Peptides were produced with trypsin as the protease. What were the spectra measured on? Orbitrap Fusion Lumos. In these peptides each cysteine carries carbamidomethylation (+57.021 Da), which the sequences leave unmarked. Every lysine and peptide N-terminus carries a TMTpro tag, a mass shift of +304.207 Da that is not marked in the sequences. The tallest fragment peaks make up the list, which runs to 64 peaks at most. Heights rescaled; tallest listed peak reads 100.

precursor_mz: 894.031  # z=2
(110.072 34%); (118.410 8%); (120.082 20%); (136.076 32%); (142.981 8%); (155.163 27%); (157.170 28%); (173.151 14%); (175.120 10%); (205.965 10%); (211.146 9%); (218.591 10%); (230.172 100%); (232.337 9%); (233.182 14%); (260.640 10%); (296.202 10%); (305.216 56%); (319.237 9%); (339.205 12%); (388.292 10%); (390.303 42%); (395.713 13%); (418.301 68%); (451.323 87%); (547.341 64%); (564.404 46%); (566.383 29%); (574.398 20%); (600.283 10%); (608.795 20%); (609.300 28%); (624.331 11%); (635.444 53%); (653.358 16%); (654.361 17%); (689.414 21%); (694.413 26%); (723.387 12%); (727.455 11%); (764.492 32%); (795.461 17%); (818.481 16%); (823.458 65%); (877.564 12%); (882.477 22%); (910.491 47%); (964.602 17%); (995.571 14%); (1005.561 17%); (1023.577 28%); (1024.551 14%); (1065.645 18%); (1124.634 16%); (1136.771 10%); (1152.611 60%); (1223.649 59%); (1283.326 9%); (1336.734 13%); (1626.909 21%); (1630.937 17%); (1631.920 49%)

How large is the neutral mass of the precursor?
It is 1786.047 Da, since (m/z − 1.00728) × 2 gives that value.

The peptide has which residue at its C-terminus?
Lysine, symbol K.

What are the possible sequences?
LEFESLEALK
ID confidence: secure, 99%

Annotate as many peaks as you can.
120.082 -> Imm-F; 305.216 -> intact tag; 390.303 -> a1; 418.301 -> b1; 451.323 -> y1; 547.341 -> b2; 564.404 -> y2; 635.444 -> y3; 694.413 -> b3; 764.492 -> y4; 795.461 -> a4; 823.458 -> b4; 877.564 -> y5; 910.491 -> b5; 964.602 -> y6; 995.571 -> a6; 1005.561 -> b6-18; 1023.577 -> b6; 1152.611 -> b7; 1223.649 -> b8; 1336.734 -> b9

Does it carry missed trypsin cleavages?
No.

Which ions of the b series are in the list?
b1, b2, b3, b4, b5, b6, b7, b8 and b9.